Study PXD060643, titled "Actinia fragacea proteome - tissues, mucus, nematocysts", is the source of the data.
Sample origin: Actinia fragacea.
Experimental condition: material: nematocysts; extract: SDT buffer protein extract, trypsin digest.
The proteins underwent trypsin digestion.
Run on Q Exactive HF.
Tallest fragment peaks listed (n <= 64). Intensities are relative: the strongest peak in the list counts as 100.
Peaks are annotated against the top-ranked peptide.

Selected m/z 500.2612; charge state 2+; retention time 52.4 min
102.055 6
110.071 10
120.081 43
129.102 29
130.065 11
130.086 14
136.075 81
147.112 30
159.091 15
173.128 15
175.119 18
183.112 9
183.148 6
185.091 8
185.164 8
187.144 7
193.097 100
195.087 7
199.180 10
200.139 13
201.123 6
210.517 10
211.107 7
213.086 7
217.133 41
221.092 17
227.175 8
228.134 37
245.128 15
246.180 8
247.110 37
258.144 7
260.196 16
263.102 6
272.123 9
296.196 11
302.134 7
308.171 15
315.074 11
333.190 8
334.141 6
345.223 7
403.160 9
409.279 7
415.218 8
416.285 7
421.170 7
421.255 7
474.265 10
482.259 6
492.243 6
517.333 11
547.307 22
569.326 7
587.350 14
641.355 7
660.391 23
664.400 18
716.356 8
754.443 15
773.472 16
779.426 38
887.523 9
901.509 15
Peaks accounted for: y1 = 147.112; y2 = 260.196; y4 = 416.285; y5 = 517.333; y6 = 664.400; y7 = 779.426; b2 = 221.092; y1-H2O = 129.102; y1-NH3 = 130.086; a2 = 193.097; int(TGV) = 258.144; int(DFTG) = 421.170; immonium F = 120.081; immonium Y = 136.075
What it could be:
* GYDFTGVLK (prob. 99%)
Mods: none
Chemical formula: C47H70N10O14
Precursor mass error: +0.5 ppm
Explained intensity: 42%
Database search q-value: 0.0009
Likely interfering peptide: LNIISDVVK (2+, m/z 500.81): b2 = 228.134; y2 = 246.180; y5 = 547.307; y6 = 660.391; y7 = 773.472; y8 = 887.523